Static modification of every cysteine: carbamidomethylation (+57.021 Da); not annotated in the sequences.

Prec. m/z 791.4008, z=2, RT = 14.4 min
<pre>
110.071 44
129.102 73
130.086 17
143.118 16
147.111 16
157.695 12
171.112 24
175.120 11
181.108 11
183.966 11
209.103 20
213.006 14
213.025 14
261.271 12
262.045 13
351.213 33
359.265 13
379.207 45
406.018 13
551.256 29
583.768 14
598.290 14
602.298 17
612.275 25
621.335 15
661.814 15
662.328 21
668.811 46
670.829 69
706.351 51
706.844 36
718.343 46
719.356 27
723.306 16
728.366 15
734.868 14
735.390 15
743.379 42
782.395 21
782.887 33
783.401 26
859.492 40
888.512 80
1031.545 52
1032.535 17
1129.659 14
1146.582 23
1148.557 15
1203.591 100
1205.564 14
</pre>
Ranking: {"AVAHGDGDTQRDLVK": "very strong"}
Modifications: none
Molecular formula: C65H108N22O24
Monoisotopic mass: 1580.7907 Da
Intensity explained: 67%
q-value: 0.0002
Source protein: Fatty acid synthase (Fasn, P19096)
Position in protein: 2109-2123
Order taken from the database: A1-V2, G7-D8, T9-D12
Peak labels: 110.071: H immonium, 129.102: y1-H2O, 130.086: y1-NH3, 143.118: a2, 147.111: y1, 171.112: b2, 181.108: internal-AH-CO, 209.103: internal-AH, 351.213: a4, 359.265: y3, 379.207: b4, 551.256: b6, 602.298: y11^2, 612.275: b12^2, 661.814: y12-H2O^2, 662.328: y12-NH3^2, 668.811: b13^2, 670.829: y12^2, 706.351: y13^2, 718.343: b14^2, 723.306: b8, 782.395: precursor-H2O^2, 782.887: precursor-NH3^2, 859.492: y7, 1031.545: y9, 1146.582: y10, 1203.591: y11

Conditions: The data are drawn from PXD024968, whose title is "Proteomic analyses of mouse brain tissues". The sample was taken from Mus musculus. The study examines brain proteome changes in a creatine transporter (Slc6a8) knockout mouse model of creatine transporter deficiency and the effect of intranasal dodecyl creatine ester treatment. Label-free proteomics was done on cortex, hippocampus, cerebellum, brain stem and muscle from wild-type, vehicle-treated knockout and treated knockout mice (8 per group). This run set holds vehicle-treated knockout and wild-type mice. Digestion of the proteins employed trypsin. Fragmentation: HCD; instrument: Q Exactive HF.